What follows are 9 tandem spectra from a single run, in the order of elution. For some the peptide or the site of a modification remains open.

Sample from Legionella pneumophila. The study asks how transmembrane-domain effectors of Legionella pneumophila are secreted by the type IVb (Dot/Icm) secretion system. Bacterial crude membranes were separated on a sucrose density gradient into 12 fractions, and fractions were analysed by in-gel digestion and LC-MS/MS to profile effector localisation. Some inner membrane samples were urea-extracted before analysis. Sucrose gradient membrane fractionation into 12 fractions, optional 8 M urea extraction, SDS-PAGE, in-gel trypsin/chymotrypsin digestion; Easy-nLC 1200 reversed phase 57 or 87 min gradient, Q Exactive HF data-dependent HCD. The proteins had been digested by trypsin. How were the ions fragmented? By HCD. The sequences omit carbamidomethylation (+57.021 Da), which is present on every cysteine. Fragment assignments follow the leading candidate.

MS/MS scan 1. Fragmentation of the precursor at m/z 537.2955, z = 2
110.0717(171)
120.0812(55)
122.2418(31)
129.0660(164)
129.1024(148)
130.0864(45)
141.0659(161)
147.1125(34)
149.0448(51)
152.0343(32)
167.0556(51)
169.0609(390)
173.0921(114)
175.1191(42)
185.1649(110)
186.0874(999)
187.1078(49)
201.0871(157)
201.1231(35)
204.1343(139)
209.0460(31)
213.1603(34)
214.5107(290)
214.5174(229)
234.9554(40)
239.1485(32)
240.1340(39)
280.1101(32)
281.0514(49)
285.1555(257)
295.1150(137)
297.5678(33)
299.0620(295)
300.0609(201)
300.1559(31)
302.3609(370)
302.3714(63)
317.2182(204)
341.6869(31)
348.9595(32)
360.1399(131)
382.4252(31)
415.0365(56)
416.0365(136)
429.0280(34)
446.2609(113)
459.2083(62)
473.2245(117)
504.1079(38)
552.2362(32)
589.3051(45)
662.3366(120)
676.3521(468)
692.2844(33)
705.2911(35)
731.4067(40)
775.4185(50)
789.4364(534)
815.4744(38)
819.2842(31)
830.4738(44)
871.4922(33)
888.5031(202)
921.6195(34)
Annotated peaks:
ion	m/z
y1	147.11
y2	204.13
y3	317.22
y4	446.26
y6	676.35
y7	789.44
y8	888.50
b2	186.09
b3	285.16
y1-H2O	129.10
y1-NH3	130.09
y2-NH3	187.11
b2-NH3	169.06
internal-VI-CO	185.16
internal-IS	201.12
internal-VI	213.16
internal-EIG	300.16
internal-SE(+14.02)E	360.14
internal-ISE(+14.02)E	473.22
Shortlist:
* GQVISE(+14.02)EIGK | probable
Backbone bonds with an ion: 7 of 9 | Residues whose order the peaks leave open: G1-Q2, S5-E6

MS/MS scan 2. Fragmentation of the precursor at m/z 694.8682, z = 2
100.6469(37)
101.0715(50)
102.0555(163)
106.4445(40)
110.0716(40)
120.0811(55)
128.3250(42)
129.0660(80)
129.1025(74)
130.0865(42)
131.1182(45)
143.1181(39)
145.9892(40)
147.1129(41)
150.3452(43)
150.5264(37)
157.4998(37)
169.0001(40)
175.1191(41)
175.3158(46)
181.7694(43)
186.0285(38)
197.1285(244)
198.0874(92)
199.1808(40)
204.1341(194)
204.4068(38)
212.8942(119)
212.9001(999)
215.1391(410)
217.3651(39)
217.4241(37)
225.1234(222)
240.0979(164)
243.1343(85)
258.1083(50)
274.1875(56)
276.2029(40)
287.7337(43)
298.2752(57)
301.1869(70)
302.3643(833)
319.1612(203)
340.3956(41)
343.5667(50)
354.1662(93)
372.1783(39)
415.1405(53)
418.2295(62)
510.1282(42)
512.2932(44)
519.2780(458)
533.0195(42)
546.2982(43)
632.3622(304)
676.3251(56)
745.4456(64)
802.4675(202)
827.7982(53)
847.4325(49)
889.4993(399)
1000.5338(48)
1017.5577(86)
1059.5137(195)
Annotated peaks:
ion	m/z
y1	147.11
y2	204.13
y3	319.16
y4	418.23
y5	519.28
y6	632.36
y7	745.45
y8	802.47
y9	889.50
y10	1017.56
b2	243.13
b3	372.18
y1-H2O	129.10
y1-NH3	130.09
y10-NH3	1000.53
b2-H2O	225.12
b3-H2O	354.17
a1	102.06
a2	215.14
internal-EQ-H2O	240.10
internal-EQ	258.11
imm(Q)	101.07
Shortlist:
* ELEQSGLITVDGK | secure
Backbone bonds with an ion: 11 of 12 | Termini: one end was not made by the enzyme | Residues whose order the peaks leave open: E1-L2

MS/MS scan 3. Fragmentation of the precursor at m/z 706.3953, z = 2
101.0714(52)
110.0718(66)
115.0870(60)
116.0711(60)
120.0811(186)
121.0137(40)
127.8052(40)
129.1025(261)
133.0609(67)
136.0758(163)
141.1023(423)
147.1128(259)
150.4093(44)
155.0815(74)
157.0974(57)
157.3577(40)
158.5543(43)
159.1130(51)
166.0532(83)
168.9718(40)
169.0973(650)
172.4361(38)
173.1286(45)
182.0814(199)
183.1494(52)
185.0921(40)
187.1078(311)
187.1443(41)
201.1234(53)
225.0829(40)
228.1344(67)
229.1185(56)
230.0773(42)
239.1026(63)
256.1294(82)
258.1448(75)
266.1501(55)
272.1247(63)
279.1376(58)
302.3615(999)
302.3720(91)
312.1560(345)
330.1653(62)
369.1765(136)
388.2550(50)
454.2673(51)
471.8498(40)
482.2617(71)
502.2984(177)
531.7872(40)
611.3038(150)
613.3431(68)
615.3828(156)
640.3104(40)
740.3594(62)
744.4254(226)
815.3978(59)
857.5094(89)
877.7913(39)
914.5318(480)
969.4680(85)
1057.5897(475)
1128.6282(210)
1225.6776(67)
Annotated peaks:
ion	m/z
y1	147.11
y3	388.26
y4	502.30
y5	615.38
y6	744.43
y7	857.51
y8	914.53
y9	1057.59
y10	1128.63
y11	1225.68
y11^2+	613.34
b2	187.11
y1-H2O	129.10
y2-NH3	258.14
b2-H2O	169.10
b3-H2O	266.15
a2	159.11
internal-SP-CO	157.10
internal-SP	185.09
internal-IN	228.13
internal-SPA	256.13
internal-AE(+14.02)G	272.12
internal-PAE(+14.02)	312.16
internal-PAE(+14.02)G	369.18
internal-PAE(+14.02)GI	482.26
internal-PAE(+14.02)GIE	611.30
imm(Q)	101.07
Shortlist:
* VSPAE(+14.02)GIEINLQK | probable
Backbone bonds with an ion: 10 of 12 | Protein: Sec translocon accessory complex subunit YajC (yajC, A0A129BXR8) | Location: 84-96 | Residues whose order the peaks leave open: V1-S2, L11-Q12

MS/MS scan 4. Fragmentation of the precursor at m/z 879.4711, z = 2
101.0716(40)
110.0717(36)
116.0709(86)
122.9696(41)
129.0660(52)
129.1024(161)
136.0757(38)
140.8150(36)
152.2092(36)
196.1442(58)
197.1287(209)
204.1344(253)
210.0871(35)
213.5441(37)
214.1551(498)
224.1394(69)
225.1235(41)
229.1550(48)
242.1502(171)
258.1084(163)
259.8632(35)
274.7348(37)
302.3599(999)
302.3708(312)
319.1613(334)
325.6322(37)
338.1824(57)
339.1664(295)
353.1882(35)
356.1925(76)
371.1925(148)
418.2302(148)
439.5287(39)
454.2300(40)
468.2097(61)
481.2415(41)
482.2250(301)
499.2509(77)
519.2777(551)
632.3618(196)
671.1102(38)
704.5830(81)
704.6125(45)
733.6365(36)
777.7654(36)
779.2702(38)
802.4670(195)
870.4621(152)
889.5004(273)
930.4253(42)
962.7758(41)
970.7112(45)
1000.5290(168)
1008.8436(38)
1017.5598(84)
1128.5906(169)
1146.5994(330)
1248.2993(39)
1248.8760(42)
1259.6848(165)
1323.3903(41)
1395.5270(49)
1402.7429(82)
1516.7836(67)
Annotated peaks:
ion	m/z
y2	204.13
y3	319.16
y4	418.23
y5	519.28
y6	632.36
y8	802.47
y9	889.50
y10	1017.56
y11	1146.60
y12	1259.68
y13	1402.74
y14	1516.78
b2	242.15
b3	356.19
b4	499.25
y1-H2O	129.10
y10-NH3	1000.53
y11-H2O	1128.59
b2-H2O	224.14
b2-NH3	225.12
b3-H2O	338.18
b3-NH3	339.17
b4-H2O	481.24
b4-NH3	482.23
a1	101.07
a2	214.16
p-H2O^2+	870.46
internal-NE(+14.02)	258.11
internal-INE(+14.02)	371.19
Shortlist:
* QINE(+14.02)LEQSGLITVDGK | probable
Backbone bonds with an ion: 12 of 15 | Residues whose order the peaks leave open: Q1-I2, G9-L10, G15-K16

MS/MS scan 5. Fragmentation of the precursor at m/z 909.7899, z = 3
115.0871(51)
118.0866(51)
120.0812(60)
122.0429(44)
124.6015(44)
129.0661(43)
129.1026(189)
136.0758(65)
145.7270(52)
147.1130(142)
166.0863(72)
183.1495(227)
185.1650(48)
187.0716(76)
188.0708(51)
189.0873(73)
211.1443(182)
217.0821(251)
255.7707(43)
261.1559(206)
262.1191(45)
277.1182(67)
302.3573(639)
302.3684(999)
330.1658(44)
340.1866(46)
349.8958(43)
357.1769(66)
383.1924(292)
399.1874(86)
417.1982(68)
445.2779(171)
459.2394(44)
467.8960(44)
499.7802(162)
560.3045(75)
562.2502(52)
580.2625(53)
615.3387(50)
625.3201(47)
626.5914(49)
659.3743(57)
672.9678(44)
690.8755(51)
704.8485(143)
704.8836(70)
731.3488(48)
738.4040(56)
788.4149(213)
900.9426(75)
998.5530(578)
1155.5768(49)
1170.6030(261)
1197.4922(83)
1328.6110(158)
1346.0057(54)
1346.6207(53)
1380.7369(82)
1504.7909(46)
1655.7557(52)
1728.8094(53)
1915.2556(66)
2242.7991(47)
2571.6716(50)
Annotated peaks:
ion	m/z
y1	147.11
y2	261.16
y4	445.28
y5	560.30
y6	659.37
y7	788.41
y9	998.55
y9^2+	499.78
y11	1170.60
y13	1380.74
y13^2+	690.88
y22^2+	1155.58
b2	217.08
b3	330.17
b4	417.20
b5	580.26
b13	1346.62
b17	1728.81
y1-H2O	129.10
b4-H2O	399.19
b5-H2O	562.25
b13-H2O	1328.61
a2	189.09
internal-PL-CO	183.15
internal-DA	187.07
internal-PL	211.14
internal-PIE	340.19
internal-TGTP	357.18
internal-PLGD	383.19
internal-PIEVDA	625.32
imm(Y)	136.08
Shortlist:
* TDISYIEAHGTGTPLGDPIEVDAINK via the M+1 peak | secure
Backbone bonds with an ion: 13 of 25 | Residues whose order the peaks leave open: T1-D2, I6-T13, P14-L15, G16-D17, P18-I19, A23-I24

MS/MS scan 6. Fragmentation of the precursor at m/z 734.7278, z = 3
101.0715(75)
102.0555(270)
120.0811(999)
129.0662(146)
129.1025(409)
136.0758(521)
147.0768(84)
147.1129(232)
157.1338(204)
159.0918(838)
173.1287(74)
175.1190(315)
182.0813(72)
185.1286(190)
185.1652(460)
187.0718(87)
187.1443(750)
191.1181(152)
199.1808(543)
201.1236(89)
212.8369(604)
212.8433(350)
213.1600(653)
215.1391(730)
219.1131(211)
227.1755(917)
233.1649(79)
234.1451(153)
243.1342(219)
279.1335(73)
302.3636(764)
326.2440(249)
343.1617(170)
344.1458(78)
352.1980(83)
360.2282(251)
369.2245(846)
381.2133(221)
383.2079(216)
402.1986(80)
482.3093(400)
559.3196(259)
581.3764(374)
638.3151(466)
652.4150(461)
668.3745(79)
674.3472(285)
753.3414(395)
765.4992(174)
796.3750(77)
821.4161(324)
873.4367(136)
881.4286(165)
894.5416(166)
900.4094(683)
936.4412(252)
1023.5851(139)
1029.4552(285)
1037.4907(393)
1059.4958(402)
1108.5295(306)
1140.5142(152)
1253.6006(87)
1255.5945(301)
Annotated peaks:
ion	m/z
y1	175.12
y3	369.22
y4	482.31
y5	581.38
y6	652.42
y7	765.50
y8	894.54
y9	1023.59
b2	215.14
y3-NH3	352.20
b3-H2O	383.21
a2	187.14
imm(E)	102.06
imm(F)	120.08
imm(W)	159.09
Shortlist:
* LTWFNTETGKEEIAVLPPR via the M+1 peak | secure
Backbone bonds with an ion: 9 of 18 | Protein: Protein BatD (JBJ86_04035, A0AAN5PF87) | Location: 353-371 | Residues whose order the peaks leave open: L1-T2, W3-K10

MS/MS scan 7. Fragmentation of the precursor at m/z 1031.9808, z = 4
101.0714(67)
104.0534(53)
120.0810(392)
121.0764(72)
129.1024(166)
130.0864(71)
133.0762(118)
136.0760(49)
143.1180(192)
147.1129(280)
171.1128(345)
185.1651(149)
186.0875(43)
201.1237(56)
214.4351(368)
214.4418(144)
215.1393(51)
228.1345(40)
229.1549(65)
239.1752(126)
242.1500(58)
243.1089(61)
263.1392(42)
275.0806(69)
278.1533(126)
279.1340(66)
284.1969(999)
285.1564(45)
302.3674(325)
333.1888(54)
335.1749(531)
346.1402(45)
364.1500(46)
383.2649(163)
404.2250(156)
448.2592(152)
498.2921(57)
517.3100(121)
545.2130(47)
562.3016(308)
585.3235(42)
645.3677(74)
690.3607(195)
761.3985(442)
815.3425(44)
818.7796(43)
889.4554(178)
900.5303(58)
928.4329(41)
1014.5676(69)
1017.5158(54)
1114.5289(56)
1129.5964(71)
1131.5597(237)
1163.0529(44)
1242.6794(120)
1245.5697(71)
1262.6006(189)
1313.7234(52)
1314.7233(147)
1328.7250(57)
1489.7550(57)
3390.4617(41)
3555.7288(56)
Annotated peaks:
ion	m/z
y1	147.11
y2	278.15
y3	335.17
y4	448.26
y5	562.30
y6	690.36
y7	761.40
y8	889.46
y9	1017.52
y10	1131.56
y11	1262.60
b2	171.11
b3	284.20
b4	383.26
b5	498.29
b6	585.32
y1-H2O	129.10
y1-NH3	130.09
y10-NH3	1114.53
y11-NH3	1245.57
a2	143.12
internal-NA	186.09
internal-NL	228.13
internal-NQ	243.11
internal-NLG	285.16
internal-FTD-H2O	346.14
internal-FTD	364.15
imm(Q)	101.07
imm(M)	104.05
imm(F)	120.08
Shortlist:
* GIIVDSGNDACVAM(+15.99)AEHLGGSENAFTDIMNQQAQNLGMK via the M+2 peak | favoured

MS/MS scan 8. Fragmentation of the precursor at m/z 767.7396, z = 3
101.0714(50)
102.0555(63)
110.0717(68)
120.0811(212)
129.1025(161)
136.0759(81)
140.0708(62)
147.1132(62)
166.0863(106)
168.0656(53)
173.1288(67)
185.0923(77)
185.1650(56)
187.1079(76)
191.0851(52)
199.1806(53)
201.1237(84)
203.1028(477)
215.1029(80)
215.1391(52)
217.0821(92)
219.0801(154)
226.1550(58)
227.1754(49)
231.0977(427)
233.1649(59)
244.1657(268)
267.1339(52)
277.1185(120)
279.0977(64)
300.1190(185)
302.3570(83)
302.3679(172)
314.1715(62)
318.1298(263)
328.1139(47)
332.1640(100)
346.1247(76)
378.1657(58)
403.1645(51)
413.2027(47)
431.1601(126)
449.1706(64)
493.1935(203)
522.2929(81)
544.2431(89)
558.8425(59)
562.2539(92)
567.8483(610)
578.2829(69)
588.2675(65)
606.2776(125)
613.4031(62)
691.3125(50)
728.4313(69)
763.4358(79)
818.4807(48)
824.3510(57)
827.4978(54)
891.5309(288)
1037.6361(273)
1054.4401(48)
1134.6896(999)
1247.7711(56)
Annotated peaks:
ion	m/z
y1	147.11
y2	244.17
y5	613.40
y6	728.43
y7	827.50
y9	1037.64
y10	1134.69
y10^2+	567.85
y11	1247.77
b2	231.10
b3	318.13
b4	449.17
b5	562.25
b9	1054.44
y1-H2O	129.10
y2-H2O	226.16
y10-H2O^2+	558.84
b3-H2O	300.12
b4-H2O	431.16
b5-H2O	544.24
b6-H2O	691.31
a2	203.10
internal-VD-CO	187.11
internal-SM-CO	191.09
internal-VD	215.10
internal-ES	217.08
internal-SM	219.08
internal-FE	277.12
internal-ETD-H2O	328.11
internal-SML	332.16
internal-ETD	346.12
internal-FET	378.17
internal-FETD	493.19
internal-PPLVD	522.29
imm(Q)	101.07
imm(E)	102.06
imm(F)	120.08
Shortlist:
* TESMLFETDIPPLVDQLKPK | secure
Backbone bonds with an ion: 12 of 19 | Termini: one end was not made by the enzyme | Residues whose order the peaks leave open: T1-E2, F6-D9, P12-L13, Q16-K18

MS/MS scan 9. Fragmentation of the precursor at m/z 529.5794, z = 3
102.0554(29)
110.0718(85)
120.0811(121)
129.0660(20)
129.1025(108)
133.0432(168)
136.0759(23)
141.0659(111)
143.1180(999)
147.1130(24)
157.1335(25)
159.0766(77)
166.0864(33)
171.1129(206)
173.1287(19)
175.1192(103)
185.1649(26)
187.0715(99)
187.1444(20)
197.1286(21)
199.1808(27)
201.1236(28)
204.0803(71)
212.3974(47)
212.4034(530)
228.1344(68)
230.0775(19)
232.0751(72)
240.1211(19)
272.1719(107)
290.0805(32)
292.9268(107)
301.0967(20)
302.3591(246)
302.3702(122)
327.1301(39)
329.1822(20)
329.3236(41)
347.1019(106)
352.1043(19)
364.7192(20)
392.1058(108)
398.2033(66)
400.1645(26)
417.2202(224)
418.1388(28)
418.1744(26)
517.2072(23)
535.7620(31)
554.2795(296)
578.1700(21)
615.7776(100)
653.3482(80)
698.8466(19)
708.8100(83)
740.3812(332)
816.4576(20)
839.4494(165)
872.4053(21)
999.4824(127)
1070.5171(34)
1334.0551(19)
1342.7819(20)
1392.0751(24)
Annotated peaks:
ion	m/z
y1	175.12
y4	417.22
y5	554.28
y6	653.35
y7	740.38
y8	839.45
y9	999.48
y10	1070.52
y10^2+	535.76
y11^2+	615.78
y13^2+	708.81
b2	171.11
b3	228.13
b5	517.21
a2	143.12
internal-GA	129.07
internal-GE-CO	159.08
internal-GE	187.07
internal-CA-CO	204.08
internal-CA	232.08
internal-EC	290.08
internal-GEC	347.10
internal-CAC	392.11
internal-GECA	418.14
internal-ACVS	418.17
imm(E)	102.06
imm(H)	110.07
imm(C(cam))	133.04
Shortlist:
* AVGECACVSVHGANR | secure
Backbone bonds with an ion: 11 of 14 | Protein: Succinate dehydrogenase flavoprotein subunit (sdhA, A0AAN5KTJ4) | Location: 384-398 | Termini: one end was not made by the enzyme | Residues whose order the peaks leave open: A1-V2, G12-N14